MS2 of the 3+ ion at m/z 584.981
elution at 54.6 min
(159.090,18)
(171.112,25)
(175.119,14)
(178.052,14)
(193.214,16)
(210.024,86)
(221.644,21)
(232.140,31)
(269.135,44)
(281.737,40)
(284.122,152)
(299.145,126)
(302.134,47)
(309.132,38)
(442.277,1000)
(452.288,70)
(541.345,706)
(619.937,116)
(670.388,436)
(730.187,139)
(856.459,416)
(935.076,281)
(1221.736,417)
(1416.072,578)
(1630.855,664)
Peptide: DSVVALGGPTWEVPLGR (90%)
PTMs: none
Calculated monoisotopic mass: 1751.9206 Da
Intensity explained: 52%
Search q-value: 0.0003
Measured neutral mass: 1751.921 Da
Assignments: y4 442.277, y5 541.345, y6 670.388, y7 856.459, b3-H2O 284.122, b3 302.134, y2 232.140, internal VA 171.112, y4++ 221.644, imm W 159.090, y1 175.119

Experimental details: The digesting enzyme was trypsin. Spectra from Q Exactive.